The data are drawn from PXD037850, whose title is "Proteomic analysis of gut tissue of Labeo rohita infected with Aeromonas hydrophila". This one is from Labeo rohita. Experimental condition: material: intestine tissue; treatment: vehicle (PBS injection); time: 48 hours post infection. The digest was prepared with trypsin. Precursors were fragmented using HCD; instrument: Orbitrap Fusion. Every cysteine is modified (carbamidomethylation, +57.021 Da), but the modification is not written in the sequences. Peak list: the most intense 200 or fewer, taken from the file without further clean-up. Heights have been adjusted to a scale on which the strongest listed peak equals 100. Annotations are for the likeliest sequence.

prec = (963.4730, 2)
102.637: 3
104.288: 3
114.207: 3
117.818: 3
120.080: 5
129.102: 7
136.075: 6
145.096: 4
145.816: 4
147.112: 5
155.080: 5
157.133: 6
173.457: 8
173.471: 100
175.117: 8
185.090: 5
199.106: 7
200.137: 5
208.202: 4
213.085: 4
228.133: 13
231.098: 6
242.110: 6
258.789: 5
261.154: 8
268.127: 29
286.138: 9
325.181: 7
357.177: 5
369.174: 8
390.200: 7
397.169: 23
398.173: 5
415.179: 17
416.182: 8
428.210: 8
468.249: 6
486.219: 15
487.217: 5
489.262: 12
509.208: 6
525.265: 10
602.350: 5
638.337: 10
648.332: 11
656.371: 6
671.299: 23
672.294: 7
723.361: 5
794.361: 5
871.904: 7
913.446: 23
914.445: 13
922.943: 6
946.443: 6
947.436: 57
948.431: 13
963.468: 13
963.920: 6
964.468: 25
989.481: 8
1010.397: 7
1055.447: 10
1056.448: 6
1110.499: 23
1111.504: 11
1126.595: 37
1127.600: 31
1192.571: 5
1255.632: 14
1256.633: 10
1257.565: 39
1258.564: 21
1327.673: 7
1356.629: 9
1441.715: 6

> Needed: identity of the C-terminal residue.
Lysine, symbol K.

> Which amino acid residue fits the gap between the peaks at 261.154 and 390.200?
The residue mass of glutamate (E) is 129.043, which matches the gap of 129.046.

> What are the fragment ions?
147.112: y1 +K
261.154: y2 +N
390.200: y3 +E
489.262: y4 +V
602.350: y5 +I
1126.595: y10
1255.632: y11 +E
185.090: b2 +(+42.01)-AA
286.138: b3 +T
415.179: b4 +E
486.219: b5 +A
671.299: b7 +NA
129.102: y1-18
913.446: y8-17
268.127: b3-18
397.169: b4-18
963.468: precursor(2+)
428.210: VQAE internal
525.265: PVQAE internal
398.173: b4-18 iso1
416.182: b4 iso1
914.445: y8-17 iso1
1127.600: y10 iso1
1256.633: y11 iso1

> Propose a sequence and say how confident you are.
(+42.01)-AATEANAEPVQAEIVENK (prob. 99%)

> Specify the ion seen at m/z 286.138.
m/z 286.138 represents b3, namely the first 3 residues (AAT), charge 1+.

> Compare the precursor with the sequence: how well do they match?
With a calculated m/z of 963.4762, the error comes to -3.3 ppm.